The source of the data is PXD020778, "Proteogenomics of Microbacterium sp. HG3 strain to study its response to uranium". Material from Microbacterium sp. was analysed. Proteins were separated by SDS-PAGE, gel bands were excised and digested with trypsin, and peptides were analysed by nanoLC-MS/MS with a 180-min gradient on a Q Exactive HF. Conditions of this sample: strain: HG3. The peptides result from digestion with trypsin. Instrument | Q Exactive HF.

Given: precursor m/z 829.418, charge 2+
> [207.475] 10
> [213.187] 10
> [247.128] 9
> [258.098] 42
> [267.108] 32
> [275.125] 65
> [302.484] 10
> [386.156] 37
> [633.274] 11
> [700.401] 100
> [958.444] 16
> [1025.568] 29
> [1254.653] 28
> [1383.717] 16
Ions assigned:
y6: 700.401
y9 +PLD: 1025.568
y12 +TGA: 1254.653
y13 +E: 1383.717
b2 +HH: 275.125
b6: 633.274
b9 +PLD: 958.444
b3-H2O: 386.156
a2: 247.128
int. HE: 267.108
Interpretation: HHETGAPLDPSIVER
Assignment confidence: 90%
Intensity explained: 83%
Bond coverage: 4 of 14
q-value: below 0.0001